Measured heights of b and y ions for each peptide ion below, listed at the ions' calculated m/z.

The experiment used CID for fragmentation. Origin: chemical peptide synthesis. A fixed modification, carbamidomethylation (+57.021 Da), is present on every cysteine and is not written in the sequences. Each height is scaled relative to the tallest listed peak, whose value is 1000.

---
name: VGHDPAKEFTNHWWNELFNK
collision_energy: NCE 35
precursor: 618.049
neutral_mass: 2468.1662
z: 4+
peaks:
  - [205.10, 1, "b4++"]
  - [261.16, 13, "y2"]
  - [261.16, 13, "y4++"]
  - [278.81, 1, "b8+++"]
  - [289.14, 1, "b6++"]
  - [294.16, 23, "b3"]
  - [327.83, 1, "b9+++"]
  - [353.19, 22, "b7++"]
  - [361.51, 3, "b10+++"]
  - [382.70, 2, "y6++"]
  - [399.53, 4, "b11+++"]
  - [408.22, 30, "y3"]
  - [409.18, 279, "b4"]
  - [417.71, 26, "b8++"]
  - [425.21, 2, "y9+++"]
  - [445.21, 17, "b12+++"]
  - [463.22, 15, "y10+++"]
  - [475.74, 4, "y7++"]
  - [491.24, 14, "b9++"]
  - [506.24, 4, "b5"]
  - [507.24, 70, "b13+++"]
  - [521.31, 41, "y4"]
  - [541.77, 6, "b10++"]
  - [568.78, 43, "y8++"]
  - [569.27, 58, "b14+++"]
  - [577.27, 34, "b6"]
  - [637.31, 12, "y9++"]
  - [650.30, 52, "b16+++"]
  - [650.35, 52, "y5"]
  - [655.32, 11, "y15+++"]
  - [667.32, 121, "b12++"]
  - [687.99, 1000, "b17+++"]
  - [694.33, 11, "y10++"]
  - [705.37, 26, "b7"]
  - [744.85, 20, "y11++"]
  - [760.36, 33, "b13++"]
  - [764.39, 82, "y6"]
  - [771.70, 44, "y18+++"]
  - [775.03, 30, "b19+++"]
  - [790.71, 156, "y19+++"]
  - [818.39, 101, "y12++"]
  - [834.41, 5, "b8"]
  - [853.40, 10, "b14++"]
  - [882.91, 86, "y13++"]
  - [910.42, 12, "b15++"]
  - [946.96, 20, "y14++"]
  - [950.47, 95, "y7"]
  - [974.94, 39, "b16++"]
  - [981.48, 3, "b9"]
  - [982.48, 3, "y15++"]
  - [1031.48, 32, "b17++"]
  - [1136.55, 19, "y8"]
  - [1157.05, 1, "y18++"]
  - [1196.57, 2, "b11"]
  - [1273.61, 1, "y9"]
  - [1333.63, 1, "b12"]
  - [1488.70, 1, "y11"]

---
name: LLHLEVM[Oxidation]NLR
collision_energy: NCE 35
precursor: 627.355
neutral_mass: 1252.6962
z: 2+
peaks:
  - [175.12, 2, "y1"]
  - [227.18, 6, "b2"]
  - [288.20, 16, "y2"]
  - [364.23, 245, "b3"]
  - [402.25, 36, "y3"]
  - [445.74, 10, "y7++"]
  - [477.32, 118, "b4"]
  - [483.76, 7, "b8++"]
  - [514.27, 1000, "y8++"]
  - [540.30, 7, "b9++"]
  - [549.28, 81, "y4"]
  - [570.81, 93, "y9++"]
  - [606.36, 140, "b5"]
  - [648.35, 142, "y5"]
  - [705.43, 68, "b6"]
  - [777.39, 362, "y6"]
  - [852.46, 29, "b7"]
  - [890.48, 373, "y7"]
  - [966.51, 13, "b8"]
  - [1027.54, 53, "y8"]
  - [1079.59, 56, "b9"]
  - [1140.62, 1, "y9"]

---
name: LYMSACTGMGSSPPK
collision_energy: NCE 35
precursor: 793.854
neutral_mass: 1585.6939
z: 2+
peaks:
  - [244.17, 49, "y2"]
  - [277.15, 171, "b2"]
  - [341.22, 604, "y3"]
  - [352.18, 6, "y7++"]
  - [408.20, 70, "b3"]
  - [428.25, 233, "y4"]
  - [431.21, 9, "y9++"]
  - [495.23, 67, "b4"]
  - [511.23, 10, "y10++"]
  - [515.28, 129, "y5"]
  - [546.74, 24, "y11++"]
  - [566.26, 204, "b5"]
  - [572.30, 423, "y6"]
  - [590.26, 64, "y12++"]
  - [655.78, 1000, "y13++"]
  - [703.34, 187, "y7"]
  - [726.29, 129, "b6"]
  - [737.31, 258, "y14++"]
  - [760.37, 537, "y8"]
  - [827.34, 91, "b7"]
  - [861.41, 540, "y9"]
  - [884.36, 59, "b8"]
  - [1015.40, 155, "b9"]
  - [1021.44, 923, "y10"]
  - [1072.43, 59, "b10"]
  - [1092.48, 407, "y11"]
  - [1159.46, 133, "b11"]
  - [1179.51, 689, "y12"]
  - [1246.49, 451, "b12"]
  - [1310.55, 334, "y13"]
  - [1343.54, 23, "b13"]
  - [1440.60, 12, "b14"]

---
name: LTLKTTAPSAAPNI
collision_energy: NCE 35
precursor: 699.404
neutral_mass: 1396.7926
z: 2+
peaks:
  - [246.14, 16, "y2"]
  - [328.22, 2, "b3"]
  - [343.20, 492, "y3"]
  - [414.23, 120, "y4"]
  - [456.32, 21, "b4"]
  - [457.27, 6, "b9++"]
  - [485.27, 10, "y5"]
  - [492.79, 10, "b10++"]
  - [528.31, 24, "b11++"]
  - [535.80, 1, "y11++"]
  - [557.37, 23, "b5"]
  - [572.30, 9, "y6"]
  - [576.83, 12, "b12++"]
  - [592.34, 68, "y12++"]
  - [633.86, 84, "b13++"]
  - [642.86, 9, "y13++"]
  - [658.41, 91, "b6"]
  - [669.36, 647, "y7"]
  - [729.45, 553, "b7"]
  - [740.39, 104, "y8"]
  - [826.50, 20, "b8"]
  - [841.44, 25, "y9"]
  - [913.54, 31, "b9"]
  - [942.49, 63, "y10"]
  - [984.57, 181, "b10"]
  - [1055.61, 1000, "b11"]
  - [1070.58, 27, "y11"]
  - [1183.67, 8, "y12"]

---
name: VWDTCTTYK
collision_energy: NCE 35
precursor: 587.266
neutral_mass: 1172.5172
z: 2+
peaks:
  - [286.15, 294, "b2"]
  - [310.18, 19, "y2"]
  - [387.18, 2, "y6++"]
  - [401.18, 77, "b3"]
  - [411.22, 17, "y3"]
  - [502.23, 31, "b4"]
  - [512.27, 35, "y4"]
  - [537.73, 144, "y8++"]
  - [662.26, 15, "b5"]
  - [672.30, 63, "y5"]
  - [763.31, 6, "b6"]
  - [773.35, 163, "y6"]
  - [864.36, 9, "b7"]
  - [888.38, 1000, "y7"]
  - [1027.42, 16, "b8"]
  - [1074.46, 56, "y8"]

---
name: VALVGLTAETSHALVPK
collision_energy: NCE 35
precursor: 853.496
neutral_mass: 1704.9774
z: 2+
peaks:
  - [244.17, 47, "y2"]
  - [284.20, 22, "b3"]
  - [343.23, 62, "y3"]
  - [383.27, 21, "b4"]
  - [440.29, 19, "b5"]
  - [456.32, 16, "y4"]
  - [491.27, 2, "y9++"]
  - [527.36, 43, "y5"]
  - [553.37, 46, "b6"]
  - [577.31, 4, "y11++"]
  - [590.32, 13, "b12++"]
  - [633.86, 8, "y12++"]
  - [654.42, 20, "b7"]
  - [662.37, 77, "y13++"]
  - [664.41, 57, "y6"]
  - [682.38, 14, "b14++"]
  - [711.90, 98, "y14++"]
  - [725.46, 30, "b8"]
  - [731.92, 5, "b15++"]
  - [751.45, 67, "y7"]
  - [768.44, 69, "y15++"]
  - [780.44, 14, "b16++"]
  - [803.96, 21, "y16++"]
  - [955.55, 17, "b10"]
  - [981.54, 190, "y9"]
  - [1042.58, 6, "b11"]
  - [1052.57, 195, "y10"]
  - [1153.62, 286, "y11"]
  - [1179.64, 63, "b12"]
  - [1250.67, 67, "b13"]
  - [1266.71, 50, "y12"]
  - [1323.73, 193, "y13"]
  - [1363.76, 225, "b14"]
  - [1422.80, 25, "y14"]
  - [1462.83, 1000, "b15"]
  - [1535.88, 5, "y15"]
  - [1606.92, 1, "y16"]

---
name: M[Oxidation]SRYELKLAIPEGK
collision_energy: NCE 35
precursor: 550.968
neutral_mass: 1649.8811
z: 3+
peaks:
  - [167.09, 1, "y3++"]
  - [196.09, 1, "b3++"]
  - [204.13, 225, "y2"]
  - [235.07, 3, "b2"]
  - [272.16, 7, "y5++"]
  - [333.18, 20, "y3"]
  - [342.14, 13, "b5++"]
  - [364.22, 24, "y7++"]
  - [391.18, 21, "b3"]
  - [398.69, 17, "b6++"]
  - [428.27, 103, "y8++"]
  - [430.23, 472, "y4"]
  - [462.73, 71, "b7++"]
  - [484.81, 432, "y9++"]
  - [519.28, 507, "b8++"]
  - [543.31, 95, "y5"]
  - [554.79, 29, "b9++"]
  - [611.34, 127, "b10++"]
  - [614.35, 537, "y6"]
  - [630.86, 16, "y11++"]
  - [659.86, 37, "b11++"]
  - [683.28, 633, "b5"]
  - [708.91, 7, "y12++"]
  - [724.38, 1000, "b12++"]
  - [727.43, 730, "y7"]
  - [752.43, 47, "y13++"]
  - [752.90, 47, "b13++"]
  - [796.37, 644, "b6"]
  - [855.53, 44, "y8"]
  - [924.46, 149, "b7"]
  - [968.61, 2, "y9"]
  - [1037.54, 11, "b8"]
  - [1108.58, 7, "b9"]
  - [1221.67, 19, "b10"]

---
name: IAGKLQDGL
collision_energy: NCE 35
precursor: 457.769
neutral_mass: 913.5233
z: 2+
peaks:
  - [132.10, 9, "y1"]
  - [185.13, 248, "b2"]
  - [189.12, 21, "y2"]
  - [242.15, 15, "b3"]
  - [242.17, 15, "b5++"]
  - [304.15, 145, "y3"]
  - [306.20, 2, "b6++"]
  - [337.20, 3, "y6++"]
  - [363.71, 12, "b7++"]
  - [365.71, 5, "y7++"]
  - [370.24, 51, "b4"]
  - [392.22, 102, "b8++"]
  - [401.23, 158, "y8++"]
  - [432.21, 36, "y4"]
  - [483.33, 33, "b5"]
  - [545.29, 38, "y5"]
  - [611.39, 202, "b6"]
  - [673.39, 19, "y6"]
  - [726.41, 35, "b7"]
  - [730.41, 1000, "y7"]
  - [783.44, 52, "b8"]
  - [801.45, 281, "y8"]

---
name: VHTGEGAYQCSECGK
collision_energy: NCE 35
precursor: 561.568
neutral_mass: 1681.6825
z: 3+
peaks:
  - [169.59, 1, "b3++"]
  - [198.11, 1, "b4++"]
  - [204.13, 41, "y2"]
  - [237.13, 19, "b2"]
  - [247.11, 2, "y4++"]
  - [262.63, 2, "b5++"]
  - [290.62, 8, "y5++"]
  - [291.14, 1, "b6++"]
  - [326.66, 51, "b7++"]
  - [338.18, 5, "b3"]
  - [364.16, 113, "y3"]
  - [370.64, 167, "y6++"]
  - [408.19, 286, "b8++"]
  - [434.67, 323, "y7++"]
  - [472.22, 542, "b9++"]
  - [493.21, 133, "y4"]
  - [516.20, 359, "y8++"]
  - [524.25, 37, "b5"]
  - [551.72, 18, "y9++"]
  - [552.23, 306, "b10++"]
  - [580.23, 409, "y10++"]
  - [580.24, 409, "y5"]
  - [581.27, 80, "b6"]
  - [595.75, 83, "b11++"]
  - [644.75, 4, "y11++"]
  - [652.30, 526, "b7"]
  - [660.27, 107, "b12++"]
  - [673.26, 7, "y12++"]
  - [723.78, 63, "y13++"]
  - [740.27, 1000, "y6"]
  - [740.29, 1000, "b13++"]
  - [768.80, 73, "b14++"]
  - [792.31, 2, "y14++"]
  - [815.37, 271, "b8"]
  - [868.33, 247, "y7"]
  - [943.43, 98, "b9"]
  - [1031.39, 25, "y8"]
  - [1103.46, 8, "b10"]
  - [1159.45, 1, "y10"]
  - [1190.49, 1, "b11"]

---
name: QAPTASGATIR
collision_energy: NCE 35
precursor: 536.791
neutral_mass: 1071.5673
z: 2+
peaks:
  - [175.12, 31, "y1"]
  - [200.10, 121, "b2"]
  - [259.16, 1, "y5++"]
  - [288.20, 42, "y2"]
  - [297.16, 5, "b3"]
  - [302.67, 1, "y6++"]
  - [338.19, 1, "y7++"]
  - [388.72, 1, "y8++"]
  - [389.25, 157, "y3"]
  - [398.20, 3, "b4"]
  - [437.24, 1000, "y9++"]
  - [460.29, 38, "y4"]
  - [469.24, 23, "b5"]
  - [472.76, 21, "y10++"]
  - [517.31, 294, "y5"]
  - [556.27, 13, "b6"]
  - [604.34, 492, "y6"]
  - [613.29, 2, "b7"]
  - [675.38, 103, "y7"]
  - [684.33, 7, "b8"]
  - [776.43, 31, "y8"]
  - [785.38, 3, "b9"]
  - [873.48, 625, "y9"]
  - [898.46, 6, "b10"]
  - [944.52, 5, "y10"]

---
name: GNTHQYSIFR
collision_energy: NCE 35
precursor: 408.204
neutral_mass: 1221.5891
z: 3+
peaks:
  - [161.60, 13, "y2++"]
  - [172.07, 143, "b2"]
  - [175.12, 31, "y1"]
  - [205.59, 5, "b4++"]
  - [218.14, 89, "y3++"]
  - [261.66, 102, "y4++"]
  - [269.62, 9, "b5++"]
  - [273.12, 35, "b3"]
  - [322.19, 622, "y2"]
  - [343.19, 161, "y5++"]
  - [351.15, 206, "b6++"]
  - [394.67, 186, "b7++"]
  - [407.22, 8, "y6++"]
  - [435.27, 659, "y3"]
  - [451.21, 85, "b8++"]
  - [475.75, 107, "y7++"]
  - [522.30, 429, "y4"]
  - [524.75, 34, "b9++"]
  - [526.27, 1000, "y8++"]
  - [538.24, 61, "b5"]
  - [583.29, 17, "y9++"]
  - [685.37, 41, "y5"]
  - [701.30, 60, "b6"]
  - [788.33, 29, "b7"]
  - [813.43, 8, "y6"]
  - [901.42, 2, "b8"]